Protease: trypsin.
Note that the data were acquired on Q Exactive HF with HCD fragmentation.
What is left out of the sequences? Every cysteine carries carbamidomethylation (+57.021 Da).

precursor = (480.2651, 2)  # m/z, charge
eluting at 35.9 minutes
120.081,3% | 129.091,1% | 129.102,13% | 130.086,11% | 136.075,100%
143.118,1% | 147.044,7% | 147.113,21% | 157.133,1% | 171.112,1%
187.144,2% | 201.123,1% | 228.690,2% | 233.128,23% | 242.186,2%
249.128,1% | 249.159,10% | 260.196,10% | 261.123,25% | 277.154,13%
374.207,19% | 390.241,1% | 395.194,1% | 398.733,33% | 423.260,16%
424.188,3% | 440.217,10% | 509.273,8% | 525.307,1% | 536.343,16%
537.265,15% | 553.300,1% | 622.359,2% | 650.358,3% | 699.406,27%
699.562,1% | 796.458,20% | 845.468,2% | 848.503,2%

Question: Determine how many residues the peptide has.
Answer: Number of residues: 7.

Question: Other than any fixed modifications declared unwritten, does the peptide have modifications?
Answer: No modification to report.

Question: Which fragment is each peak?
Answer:
136.075	immonium Y
398.733	y6^2
699.406	y5
261.123	b2
233.128	a2
147.113	y1
796.458	y6
374.207	int. PYI
536.343	y4
423.260	y3
537.265	b4
277.154	int. YI
129.102	y1-H2O
130.086	y1-NH3
260.196	y2
440.217	int. YIY
249.159	int. YI-CO
509.273	a4
650.358	int. PYIYI
424.188	b3
242.186	y2-H2O
553.300	int. YIYI
390.241	int. IYI

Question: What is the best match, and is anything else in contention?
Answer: YPYIYIK
Confidence in the match: near certain

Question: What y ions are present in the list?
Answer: y1, y2, y3, y4, y5 and y6.

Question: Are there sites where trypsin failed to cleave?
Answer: No missed sites.